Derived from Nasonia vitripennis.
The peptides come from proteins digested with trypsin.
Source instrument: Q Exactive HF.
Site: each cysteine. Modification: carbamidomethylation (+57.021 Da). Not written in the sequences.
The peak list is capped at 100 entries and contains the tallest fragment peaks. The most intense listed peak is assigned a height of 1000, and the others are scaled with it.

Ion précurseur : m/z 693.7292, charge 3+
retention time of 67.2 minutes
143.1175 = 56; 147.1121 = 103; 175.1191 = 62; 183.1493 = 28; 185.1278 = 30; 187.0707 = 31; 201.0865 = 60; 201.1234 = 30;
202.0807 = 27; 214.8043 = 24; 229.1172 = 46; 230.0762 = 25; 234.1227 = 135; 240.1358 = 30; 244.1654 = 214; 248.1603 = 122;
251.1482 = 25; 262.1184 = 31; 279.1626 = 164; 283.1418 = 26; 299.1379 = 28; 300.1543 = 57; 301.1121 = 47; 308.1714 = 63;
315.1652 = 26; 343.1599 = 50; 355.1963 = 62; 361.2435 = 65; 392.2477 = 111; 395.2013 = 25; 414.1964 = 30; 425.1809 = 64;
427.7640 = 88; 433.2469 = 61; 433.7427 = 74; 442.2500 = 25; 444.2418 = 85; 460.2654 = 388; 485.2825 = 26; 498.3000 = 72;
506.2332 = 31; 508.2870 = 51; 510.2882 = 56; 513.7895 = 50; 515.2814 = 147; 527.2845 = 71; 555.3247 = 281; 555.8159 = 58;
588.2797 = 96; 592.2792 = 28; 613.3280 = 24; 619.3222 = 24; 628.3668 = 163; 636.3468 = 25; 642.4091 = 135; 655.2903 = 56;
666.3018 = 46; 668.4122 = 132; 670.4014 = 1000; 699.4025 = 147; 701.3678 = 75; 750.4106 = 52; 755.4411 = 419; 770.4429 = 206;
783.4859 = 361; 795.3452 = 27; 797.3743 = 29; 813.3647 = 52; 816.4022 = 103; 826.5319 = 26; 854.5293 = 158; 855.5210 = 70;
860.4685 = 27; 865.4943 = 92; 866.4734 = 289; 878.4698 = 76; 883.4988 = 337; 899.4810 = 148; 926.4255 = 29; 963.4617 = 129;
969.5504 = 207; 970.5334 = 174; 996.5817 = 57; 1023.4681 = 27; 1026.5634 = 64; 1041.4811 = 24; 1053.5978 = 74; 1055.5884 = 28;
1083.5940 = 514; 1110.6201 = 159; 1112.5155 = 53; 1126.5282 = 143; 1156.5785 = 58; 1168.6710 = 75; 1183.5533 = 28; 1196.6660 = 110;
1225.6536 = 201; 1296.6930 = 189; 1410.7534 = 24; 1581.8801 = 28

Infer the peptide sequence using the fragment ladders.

Precursor (3+) at m/z 693.7292: neutral mass 2078.166 Da.

The y ions, taken from the C-terminus, build up from water plus a proton (19.018):
y1 147.1121: +128.0943 = K
y2 248.1603: +101.0482 = T
y3 361.2435: +113.0832 = L/I
y4 498.3000: +137.0565 = H
y5 555.3247: +57.0247 = G
y6 668.4122: +113.0875 = L/I
y7 755.4411: +87.0289 = S
y8 883.4988: +128.0577 = Q
y9 996.5817: +113.0829 = L/I
y10 1053.5978: +57.0161 = G
y11 1110.6201: +57.0223 = G
y12 1225.6536: +115.0335 = D
y13 1296.6930: +71.0394 = A
MH+ minus the last y ion: 782.48 = a gap, not read here

In the b series, reading runs from the N-terminus and begins at a proton (1.007):
b 460.2654: +459.2581 = a gap, not read here
b 670.4014: +210.1360 = a gap that may be L/I + P (this step gives no order)
b 783.4859: +113.0845 = L/I
b 854.5293: +71.0434 = A
b 969.5504: +115.0211 = D
b 1026.5634: +57.0130 = G
b 1083.5940: +57.0306 = G
b 1196.6660: +113.0720 = L/I
b 1581.8801: +385.2141 = a gap, not read here

From these steps alone: [gap 459.2581][gap 210.1360]LADGGLQSLGHLTK. L is written for L/I.

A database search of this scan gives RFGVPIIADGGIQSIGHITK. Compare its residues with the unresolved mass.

Gap 459.2581 -> RFGV (459.259)
Gap 210.1360 -> PI (210.137)
Whole peptide: calculated 2078.164 Da, measured 2078.166.

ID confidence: confident
Peaks accounted for: y1 at 147.1121; int(IA) at 185.1278; int(AD) at 187.0707; int(SI) at 201.1234; int(DGG) at 230.0762; y2 at 248.1603; int(HI) at 251.1482; b5++ at 279.1626; int(IAD) at 300.1543; int(ADGG) at 301.1121; int(IGH) at 308.1714; int(DGGI) at 343.1599; y3 at 361.2435; b7++ at 392.2477; int(SIGH) at 395.2013; b8++ at 427.7640; y8-H2O++ at 433.2469; y8-NH3++ at 433.7427; y8++ at 442.2500; b4 at 460.2654; b9++ at 485.2825; y4 at 498.3000; int(PIIAD) at 510.2882; b10++ at 513.7895; y5 at 555.3247; y11++ at 555.8159; y12++ at 613.3280; a6 at 642.4091; y6 at 668.4122; b6 at 670.4014; y7 at 755.4411; b7 at 783.4859; a8 at 826.5319; b8 at 854.5293; y8-H2O at 865.4943; y8-NH3 at 866.4734; y8 at 883.4988; b9 at 969.5504; y9 at 996.5817; b10 at 1026.5634; y10 at 1053.5978; b11 at 1083.5940; y11 at 1110.6201; b12 at 1196.6660; y12 at 1225.6536; y13 at 1296.6930; b16 at 1581.8801
Probable second peptide in the scan: EKEPAEELDAAEAALAAEPK (3+), giving y2 at 244.1654; y4 at 444.2418; y5 at 515.2814; y6 at 628.3668; y7 at 699.4025; y8 at 770.4429; b7 at 813.3647; y9 at 899.4810; b10 at 1112.5155; y12 at 1156.5785; b11 at 1183.5533